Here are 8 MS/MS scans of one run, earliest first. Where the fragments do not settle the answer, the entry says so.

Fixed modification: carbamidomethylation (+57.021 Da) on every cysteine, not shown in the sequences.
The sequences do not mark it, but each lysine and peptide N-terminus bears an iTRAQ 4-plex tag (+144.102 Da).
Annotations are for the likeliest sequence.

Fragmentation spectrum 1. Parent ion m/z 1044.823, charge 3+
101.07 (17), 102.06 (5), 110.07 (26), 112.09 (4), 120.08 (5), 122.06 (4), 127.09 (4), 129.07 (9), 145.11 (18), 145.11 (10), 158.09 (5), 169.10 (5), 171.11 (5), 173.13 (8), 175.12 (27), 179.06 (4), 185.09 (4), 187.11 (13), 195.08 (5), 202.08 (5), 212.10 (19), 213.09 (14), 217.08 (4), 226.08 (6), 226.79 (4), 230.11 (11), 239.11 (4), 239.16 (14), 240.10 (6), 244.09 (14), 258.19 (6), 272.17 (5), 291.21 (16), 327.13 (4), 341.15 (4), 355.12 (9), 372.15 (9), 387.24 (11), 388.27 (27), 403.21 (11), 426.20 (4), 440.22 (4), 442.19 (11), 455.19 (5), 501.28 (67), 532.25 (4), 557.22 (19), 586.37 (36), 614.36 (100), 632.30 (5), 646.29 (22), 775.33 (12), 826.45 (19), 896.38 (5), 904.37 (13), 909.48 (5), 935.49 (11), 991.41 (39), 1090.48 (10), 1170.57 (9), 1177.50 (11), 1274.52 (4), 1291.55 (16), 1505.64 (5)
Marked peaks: 175.12 y1; 403.21 y3; 532.25 y4; 646.29 y5; 775.33 y6; 904.37 y7; 991.41 y8; 1090.48 y9; 1177.50 y10; 1291.55 y11; 1505.64 y13; 258.19 b1; 387.24 b2; 501.28 b3; 614.36 b4; 826.45 b6; 1170.57 b9; 158.09 y1-NH3; 1274.52 y11-NH3; 909.48 b7-H2O; 586.37 a4; 169.10 internal-SV-H2O; 185.09 internal-PD-CO; 187.11 internal-SV; 202.08 internal-NS; 212.10 internal-TQ-H2O; 213.09 internal-PD; 217.08 internal-DT; 226.08 internal-EN-H2O; 230.11 internal-TQ; 244.09 internal-EN; 372.15 internal-QDQ; 440.22 internal-NLPD; 442.19 internal-PDTQ; 557.22 internal-PDTQD; 101.07 Imm-Q; 102.06 Imm-E; 112.09 Imm-R-NH3; 145.11 whole tag
Best candidate: LENLPDTQDQQTVDVNSVSEENENNR isolated at M+1 (95%)

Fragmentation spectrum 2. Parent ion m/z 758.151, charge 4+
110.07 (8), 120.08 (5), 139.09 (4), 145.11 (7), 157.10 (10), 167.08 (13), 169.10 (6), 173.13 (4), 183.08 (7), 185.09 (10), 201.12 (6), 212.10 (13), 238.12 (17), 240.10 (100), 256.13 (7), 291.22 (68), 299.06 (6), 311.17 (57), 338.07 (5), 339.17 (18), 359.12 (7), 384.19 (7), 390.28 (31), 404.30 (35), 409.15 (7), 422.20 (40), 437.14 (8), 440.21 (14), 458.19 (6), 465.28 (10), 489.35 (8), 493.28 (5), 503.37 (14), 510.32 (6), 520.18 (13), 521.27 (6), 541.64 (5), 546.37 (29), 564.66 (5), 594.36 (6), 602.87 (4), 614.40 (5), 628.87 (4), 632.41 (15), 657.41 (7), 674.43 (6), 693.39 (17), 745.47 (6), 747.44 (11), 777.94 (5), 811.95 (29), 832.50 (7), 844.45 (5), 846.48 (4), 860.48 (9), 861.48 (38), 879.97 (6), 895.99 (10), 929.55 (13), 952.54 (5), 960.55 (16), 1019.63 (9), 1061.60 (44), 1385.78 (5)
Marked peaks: 291.22 y1; 390.28 y2; 489.35 y3; 546.37 y4; 674.43 y5; 745.47 y6; 832.50 y7; 929.55 y8; 465.28 y8++; 1019.63 b6; 510.32 b6++; 594.36 b8++; 657.41 y5-NH3; 628.87 b9-H3PO4++; 1385.78 b10-H3PO4; 693.39 b10-H3PO4++; 238.12 internal-PSA-H2O; 256.13 internal-PSA; 384.19 internal-PSAQ; 120.08 Imm-F; 145.11 whole tag
Best candidate: RLEFGKPAS[Phospho]EPAS[Phospho]PALPSAQGVVK isolated at M+1 (99%)

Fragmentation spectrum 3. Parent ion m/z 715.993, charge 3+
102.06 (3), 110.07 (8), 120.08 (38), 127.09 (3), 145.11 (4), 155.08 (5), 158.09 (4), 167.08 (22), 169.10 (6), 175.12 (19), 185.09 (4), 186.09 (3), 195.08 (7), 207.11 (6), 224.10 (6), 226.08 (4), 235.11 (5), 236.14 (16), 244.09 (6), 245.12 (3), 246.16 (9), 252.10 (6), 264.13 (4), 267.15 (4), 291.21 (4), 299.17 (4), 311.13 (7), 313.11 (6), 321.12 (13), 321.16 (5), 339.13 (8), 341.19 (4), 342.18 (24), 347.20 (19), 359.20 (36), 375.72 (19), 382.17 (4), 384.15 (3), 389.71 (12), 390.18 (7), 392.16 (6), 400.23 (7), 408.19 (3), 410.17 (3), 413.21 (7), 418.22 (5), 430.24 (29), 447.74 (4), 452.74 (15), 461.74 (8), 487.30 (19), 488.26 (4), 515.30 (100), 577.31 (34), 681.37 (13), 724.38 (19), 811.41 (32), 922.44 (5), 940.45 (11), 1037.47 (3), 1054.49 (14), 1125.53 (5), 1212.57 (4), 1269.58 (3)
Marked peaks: 175.12 y1; 359.20 y3; 430.24 y4; 577.31 y5; 724.38 y6; 811.41 y7; 940.45 y8; 1054.49 y9; 1125.53 y10; 1212.57 y11; 1269.58 y12; 246.16 b1; 347.20 b2; 515.30 b4; 158.09 y1-NH3; 245.12 y2-NH3; 341.19 y3-H2O; 342.18 y3-NH3; 413.21 y4-NH3; 207.11 y4-NH3++; 922.44 y8-H2O; 1037.47 y9-NH3; 681.37 b6-H3PO4; 487.30 a4; 127.09 internal-PG-CO; 155.08 internal-PG; 167.08 internal-PS-H2O; 169.10 internal-PA; 185.09 internal-PS; 186.09 internal-AN; 226.08 internal-NE-H2O; 235.11 internal-SF; 244.09 internal-NE; 382.17 internal-SFF; 102.06 Imm-E; 120.08 Imm-F; 145.11 whole tag
Best candidate: TTPAPS[Phospho]PGSANESFFAPSR isolated at M+1 (99%)

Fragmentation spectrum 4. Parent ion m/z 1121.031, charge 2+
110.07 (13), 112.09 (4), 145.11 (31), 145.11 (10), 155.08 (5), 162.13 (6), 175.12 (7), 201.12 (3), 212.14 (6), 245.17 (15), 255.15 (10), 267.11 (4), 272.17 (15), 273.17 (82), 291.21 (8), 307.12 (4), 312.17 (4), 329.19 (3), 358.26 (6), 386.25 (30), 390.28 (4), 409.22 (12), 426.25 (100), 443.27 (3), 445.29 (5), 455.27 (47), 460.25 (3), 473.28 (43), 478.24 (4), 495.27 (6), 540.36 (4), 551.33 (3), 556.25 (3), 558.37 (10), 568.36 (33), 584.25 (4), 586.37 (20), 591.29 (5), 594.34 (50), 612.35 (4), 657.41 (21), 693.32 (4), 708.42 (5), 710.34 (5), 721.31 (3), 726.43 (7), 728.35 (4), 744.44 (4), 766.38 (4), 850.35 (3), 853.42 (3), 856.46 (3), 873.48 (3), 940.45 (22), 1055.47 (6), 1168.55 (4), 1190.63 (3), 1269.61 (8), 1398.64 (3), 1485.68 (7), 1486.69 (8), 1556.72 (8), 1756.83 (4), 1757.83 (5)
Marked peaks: 175.12 y1; 272.17 y2; 329.19 y3; 426.25 y4; 273.17 b1; 386.25 b2; 473.28 b3; 586.37 b4; 657.41 b5; 744.44 b6; 873.48 b7; 255.15 y2-NH3; 312.17 y3-NH3; 409.22 y4-NH3; 495.27 y5-H3PO4; 594.34 y6-H3PO4; 766.38 y8-H3PO4; 853.42 y9-H3PO4; 940.45 y10-H3PO4; 1055.47 y11-H3PO4; 1168.55 y12-H3PO4; 1269.61 y13-H3PO4; 1398.64 y14-H3PO4; 1485.68 y15-H3PO4; 1556.72 y16-H3PO4; 1756.83 y18-H3PO4; 455.27 b3-H2O; 568.36 b4-H2O; 726.43 b6-H2O; 245.17 a1; 358.26 a2; 445.29 a3; 558.37 a4; 155.08 internal-PG; 201.12 internal-IS; 112.09 Imm-R-NH3; 145.11 whole tag; 1486.69 y15-H3PO4 isotope; 1757.83 y18-H3PO4 isotope
Best candidate: QISLASETLDSSGDVS[Phospho]PGPR isolated at M+1 (98%)

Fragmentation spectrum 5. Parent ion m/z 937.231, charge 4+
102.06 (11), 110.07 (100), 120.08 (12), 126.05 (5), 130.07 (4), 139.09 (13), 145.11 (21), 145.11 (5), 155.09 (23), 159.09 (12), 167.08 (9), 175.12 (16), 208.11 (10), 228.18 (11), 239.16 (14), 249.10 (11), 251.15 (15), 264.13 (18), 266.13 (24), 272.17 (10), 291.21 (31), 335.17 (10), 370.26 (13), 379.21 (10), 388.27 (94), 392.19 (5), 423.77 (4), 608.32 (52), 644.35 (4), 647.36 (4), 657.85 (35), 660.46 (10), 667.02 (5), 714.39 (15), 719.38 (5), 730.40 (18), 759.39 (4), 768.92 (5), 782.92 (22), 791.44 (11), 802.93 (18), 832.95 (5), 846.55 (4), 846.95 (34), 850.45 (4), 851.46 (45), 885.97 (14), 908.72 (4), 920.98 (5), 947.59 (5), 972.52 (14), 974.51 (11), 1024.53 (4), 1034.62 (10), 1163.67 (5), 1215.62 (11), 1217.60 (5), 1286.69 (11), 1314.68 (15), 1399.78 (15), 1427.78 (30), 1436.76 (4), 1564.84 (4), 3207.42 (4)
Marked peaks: 291.21 y1; 388.27 y2; 660.46 y3; 846.55 y4; 423.77 y4++; 947.59 y5; 1034.62 y6; 1163.67 y7; 1436.76 y10; 802.93 y12++; 851.46 y13++; 730.40 b5; 972.52 b7; 1215.62 b9; 608.32 b9++; 657.85 b10++; 1427.78 b11; 714.39 b11++; 1564.84 b12; 782.92 b12++; 846.95 b13++; 370.26 y2-H2O; 885.97 y14-H3PO4++; 1399.78 a11; 251.15 internal-LH; 266.13 internal-HQ; 379.21 internal-LHQ; 647.36 internal-STWK; 102.06 Imm-E; 110.07 Imm-H; 159.09 Imm-W; 145.11 whole tag
Best candidate: SIRNDIEWGVLHQPSS[Phospho]PPAGSEESTWKPK isolated at M+1 (98%)

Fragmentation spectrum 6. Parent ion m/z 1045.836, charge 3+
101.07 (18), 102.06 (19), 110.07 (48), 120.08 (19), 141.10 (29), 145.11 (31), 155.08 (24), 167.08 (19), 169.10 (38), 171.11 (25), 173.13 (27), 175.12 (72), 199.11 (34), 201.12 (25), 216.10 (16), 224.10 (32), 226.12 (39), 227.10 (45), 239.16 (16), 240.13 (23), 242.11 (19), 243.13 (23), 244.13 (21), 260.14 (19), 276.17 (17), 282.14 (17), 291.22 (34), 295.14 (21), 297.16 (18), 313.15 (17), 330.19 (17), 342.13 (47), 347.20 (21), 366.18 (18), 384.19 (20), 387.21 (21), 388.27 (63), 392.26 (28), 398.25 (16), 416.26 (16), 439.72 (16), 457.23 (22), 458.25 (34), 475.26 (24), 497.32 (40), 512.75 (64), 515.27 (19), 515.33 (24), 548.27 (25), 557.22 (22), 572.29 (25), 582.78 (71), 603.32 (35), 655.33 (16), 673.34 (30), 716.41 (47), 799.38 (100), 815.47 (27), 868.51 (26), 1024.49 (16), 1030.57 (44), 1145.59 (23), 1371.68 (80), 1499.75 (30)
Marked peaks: 175.12 y1; 276.17 y2; 347.20 y3; 475.26 y4; 603.32 y5; 716.41 y6; 815.47 y7; 1030.57 y9; 1145.59 y10; 1371.68 y12; 1499.75 y14; 330.19 b3; 387.21 b4; 458.25 b5; 515.27 b6; 572.29 b7; 673.34 b8; 655.33 b8-H2O; 799.38 b10-H3PO4; 1024.49 b12-H3PO4; 216.10 internal-GGT; 226.12 internal-GAP; 297.16 internal-PQA; 342.13 internal-PED; 384.19 internal-PQAS; 557.22 internal-PEDSQ; 101.07 Imm-Q; 102.06 Imm-E; 145.11 whole tag
Best candidate: GGAGAGGTGS[Phospho]PQASLEIGAPEDSQVLQQATR isolated at M+1 (98%)

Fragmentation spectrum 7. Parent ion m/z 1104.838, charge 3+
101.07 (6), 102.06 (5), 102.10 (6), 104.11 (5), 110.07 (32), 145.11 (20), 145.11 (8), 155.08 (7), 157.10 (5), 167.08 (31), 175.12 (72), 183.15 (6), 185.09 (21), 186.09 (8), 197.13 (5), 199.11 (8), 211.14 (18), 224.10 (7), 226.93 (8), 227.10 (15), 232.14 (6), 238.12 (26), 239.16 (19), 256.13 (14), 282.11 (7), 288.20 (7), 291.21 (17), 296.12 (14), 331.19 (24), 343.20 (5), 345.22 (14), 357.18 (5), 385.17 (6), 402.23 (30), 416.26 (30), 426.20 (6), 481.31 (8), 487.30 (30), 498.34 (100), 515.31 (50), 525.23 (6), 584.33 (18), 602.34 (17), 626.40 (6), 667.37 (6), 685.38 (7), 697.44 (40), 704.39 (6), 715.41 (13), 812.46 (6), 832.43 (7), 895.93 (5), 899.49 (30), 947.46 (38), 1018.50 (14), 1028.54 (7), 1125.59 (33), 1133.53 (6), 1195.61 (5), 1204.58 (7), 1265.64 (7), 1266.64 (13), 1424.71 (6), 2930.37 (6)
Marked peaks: 175.12 y1; 288.20 y2; 498.34 y4; 626.40 y5; 697.44 y6; 812.46 y7; 899.49 y8; 1028.54 y9; 1125.59 y10; 331.19 b1; 402.23 b2; 515.31 b3; 602.34 b4; 832.43 b6; 947.46 b7; 1018.50 b8; 481.31 y4-NH3; 1265.64 y12-H3PO4; 1133.53 y23-H3PO4++; 584.33 b4-H2O; 685.38 b5-H2O; 157.10 internal-PS-CO; 167.08 internal-PS-H2O; 183.15 internal-PL-CO; 185.09 internal-PS; 186.09 internal-AN; 199.11 internal-PE-CO; 211.14 internal-PL; 227.10 internal-PE; 238.12 internal-PSA-H2O; 256.13 internal-PSA; 385.17 internal-PSAE; 101.07 Imm-Q; 102.06 Imm-E; 145.11 whole tag; 1266.64 y12-H3PO4 isotope
Best candidate: WALSTEDANASDPSAEGTAS[Phospho]PESDAQPLIR isolated at M+2 (30%); else WALSTEDANAS[Phospho]DPSAEGTASPESDAQPLIR isolated at M+2 (25%); else WALSTEDAN[Deamidated]AS[Phospho]DPSAEGTASPESDAQPLIR isolated at M+1 (25%); else WALSTEDANASDPS[Phospho]AEGTASPESDAQPLIR isolated at M+2 (15%)

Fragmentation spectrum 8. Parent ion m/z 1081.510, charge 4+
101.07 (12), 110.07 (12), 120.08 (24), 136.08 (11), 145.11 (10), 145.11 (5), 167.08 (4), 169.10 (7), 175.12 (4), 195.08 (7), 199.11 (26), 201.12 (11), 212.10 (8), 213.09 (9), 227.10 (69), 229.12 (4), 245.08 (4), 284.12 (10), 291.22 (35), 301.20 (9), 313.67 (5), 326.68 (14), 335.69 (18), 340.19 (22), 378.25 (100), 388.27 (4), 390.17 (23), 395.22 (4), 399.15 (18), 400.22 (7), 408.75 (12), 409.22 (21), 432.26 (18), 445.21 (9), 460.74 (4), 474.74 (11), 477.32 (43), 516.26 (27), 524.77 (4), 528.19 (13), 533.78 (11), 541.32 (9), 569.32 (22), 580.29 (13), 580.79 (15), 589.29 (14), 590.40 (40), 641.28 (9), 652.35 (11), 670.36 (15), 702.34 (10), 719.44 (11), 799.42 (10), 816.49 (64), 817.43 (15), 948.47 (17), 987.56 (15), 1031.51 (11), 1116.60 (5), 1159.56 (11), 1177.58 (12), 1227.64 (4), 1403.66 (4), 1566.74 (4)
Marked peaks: 291.22 y1; 378.25 y2; 477.32 y3; 590.40 y4; 719.44 y5; 816.49 y6; 408.75 y6++; 987.56 y8; 1116.60 y9; 432.26 b3; 569.32 b4; 670.36 b5; 335.69 b5++; 817.43 b6; 409.22 b6++; 948.47 b7; 474.74 b7++; 1177.58 b9; 589.29 b9++; 1403.66 b11; 702.34 b11++; 1566.74 b12; 1227.64 y10-NH3; 652.35 b5-H2O; 326.68 b5-H2O++; 799.42 b6-H2O; 400.22 b6-H2O++; 1031.51 b8-H2O; 516.26 b8-H2O++; 1159.56 b9-H2O; 580.29 b9-H2O++; 541.32 a4; 169.10 internal-PA; 199.11 internal-PE-CO; 201.12 internal-SI; 212.10 internal-NP; 227.10 internal-PE; 229.12 internal-LD; 245.08 internal-DE; 284.12 internal-PAD; 340.19 internal-PEL; 390.17 internal-PEY; 399.15 internal-PADD; 528.19 internal-PADDE; 641.28 internal-PADDEL; 101.07 Imm-Q; 110.07 Imm-H; 120.08 Imm-F; 136.08 Imm-Y; 145.11 whole tag; 580.79 b9-H2O++ isotope
Best candidate: SSIHTFMTQPEYPADDELS[Phospho]QSFLDIQEGNPELVSK isolated at M+2 (45%); else SSIHTFMTQPEYPADDELSQS[Phospho]FLDIQEGNPELVSK isolated at M+2 (40%); else something unlisted (15%)

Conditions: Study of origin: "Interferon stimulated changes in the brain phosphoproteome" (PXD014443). Sampled organism(s): Mus musculus. Experimental condition: material: primary astrocytes; extract: singly phosphorylated peptides; fraction: 2. Digestion of the proteins employed trypsin. The instrument in this experiment was Q Exactive.